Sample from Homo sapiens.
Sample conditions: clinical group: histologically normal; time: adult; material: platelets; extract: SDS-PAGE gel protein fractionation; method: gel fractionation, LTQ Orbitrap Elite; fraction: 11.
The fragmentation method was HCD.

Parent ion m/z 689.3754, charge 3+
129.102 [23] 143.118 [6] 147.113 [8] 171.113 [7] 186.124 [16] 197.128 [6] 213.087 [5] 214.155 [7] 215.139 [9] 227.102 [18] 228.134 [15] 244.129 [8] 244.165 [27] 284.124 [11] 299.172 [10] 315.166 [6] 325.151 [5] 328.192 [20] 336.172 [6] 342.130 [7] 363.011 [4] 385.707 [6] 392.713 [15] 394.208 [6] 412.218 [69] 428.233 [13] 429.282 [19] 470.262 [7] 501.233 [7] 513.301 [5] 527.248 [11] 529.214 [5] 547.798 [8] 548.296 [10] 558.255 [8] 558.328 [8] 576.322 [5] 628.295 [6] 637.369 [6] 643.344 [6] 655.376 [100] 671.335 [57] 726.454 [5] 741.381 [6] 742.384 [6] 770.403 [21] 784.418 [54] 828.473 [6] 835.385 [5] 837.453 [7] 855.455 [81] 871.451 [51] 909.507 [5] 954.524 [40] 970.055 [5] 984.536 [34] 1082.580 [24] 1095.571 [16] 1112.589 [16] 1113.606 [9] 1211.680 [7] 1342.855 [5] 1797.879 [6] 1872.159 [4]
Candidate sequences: {"KDAGEGLLAVQITDPEGKPK": "very strong"}
Modified residues: none | Calculated mass: 2065.1055 Da | Precursor error: -0.6 ppm | Bond coverage: 16 of 19 | Species: Homo sapiens | Observed mass: 2065.104 Da
Ions assigned: 129.102 y1-H2O | 143.118 internal GL-CO | 147.113 y1 | 171.113 internal GL | 186.124 internal GK | 197.128 internal IT-H2O | 213.087 internal DP | 215.139 internal IT | 227.102 b2-NH3 | 228.134 internal VQ | 244.129 b2 | 244.165 y2 | 284.124 internal PEG | 299.172 internal AVQ | 315.166 b3 | 328.192 y6²⁺ | 336.172 b7²⁺ | 342.130 internal DPE | 385.707 y7²⁺ | 392.713 b8²⁺ | 412.218 internal PEGK | 428.233 b9²⁺ | 429.282 y4 | 501.233 b5 | 547.798 y10-H2O²⁺ | 548.296 y10-H2O²⁺ isotope | 558.255 b6 | 558.328 y5 | 637.369 y6-H2O | 643.344 a7 | 655.376 y6 | 671.335 b7 | 770.403 y7 | 784.418 b8 | 837.453 b9-H2O | 855.455 b9 | 871.451 y8 | 954.524 b10 | 984.536 y9 | 1082.580 b11 | 1095.571 y10-NH3 | 1112.589 y10